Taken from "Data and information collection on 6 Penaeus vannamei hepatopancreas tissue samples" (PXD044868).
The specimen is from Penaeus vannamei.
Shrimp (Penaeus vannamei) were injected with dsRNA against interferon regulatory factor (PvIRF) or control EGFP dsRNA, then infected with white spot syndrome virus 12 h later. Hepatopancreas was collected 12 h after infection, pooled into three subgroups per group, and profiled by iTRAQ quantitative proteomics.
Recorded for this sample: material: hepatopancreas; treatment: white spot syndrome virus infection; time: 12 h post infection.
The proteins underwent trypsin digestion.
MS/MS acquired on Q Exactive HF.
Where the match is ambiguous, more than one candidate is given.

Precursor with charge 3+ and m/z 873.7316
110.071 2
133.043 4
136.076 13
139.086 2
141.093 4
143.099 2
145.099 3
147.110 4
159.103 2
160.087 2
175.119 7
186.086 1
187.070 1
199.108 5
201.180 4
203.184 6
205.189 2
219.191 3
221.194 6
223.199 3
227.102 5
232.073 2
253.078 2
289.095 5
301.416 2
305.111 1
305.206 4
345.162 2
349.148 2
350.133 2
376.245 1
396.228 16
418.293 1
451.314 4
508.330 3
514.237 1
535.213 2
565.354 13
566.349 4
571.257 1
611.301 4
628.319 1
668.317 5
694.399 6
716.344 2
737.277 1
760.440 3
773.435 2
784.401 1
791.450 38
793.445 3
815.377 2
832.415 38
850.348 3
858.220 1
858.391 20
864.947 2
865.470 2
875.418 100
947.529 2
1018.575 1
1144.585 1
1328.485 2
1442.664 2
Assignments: 791.45: y5, 396.23: y5++, 565.35: y3, 136.08: immonium Y, 694.40: y4, 289.10: int. C[+57.0215]AG, 451.31: y1, 133.04: immonium C(cam), 508.33: y2, 850.35: b8, 350.13: b3, 349.15: int. YGQ, 535.21: b5, 1328.49: b12, 947.53: y7, 773.44: y5-H2O, 737.28: b7, 1018.58: y8, 187.07: b2
Peptide: DAYGQSDIEDSM[+15.9949]IC[+57.0215]AGVPEGGK[+304.2054]
ID confidence: 0.99
PTMs: oxidation on M12, carbamidomethylation on C14 and an iTRAQ 8-plex tag on K22
Chemical formula: C101[13C]7H171N28[15N]O42S2
Calculated mass: 2618.1783 Da
Error: -2.0 ppm
Bond coverage: 13 of 21
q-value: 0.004
Observed mass: 2618.173 Da
Residues the ladder does not order: D1-A2, G4-Q5, S6-D7, E9-M12, I13-C14, G16-V17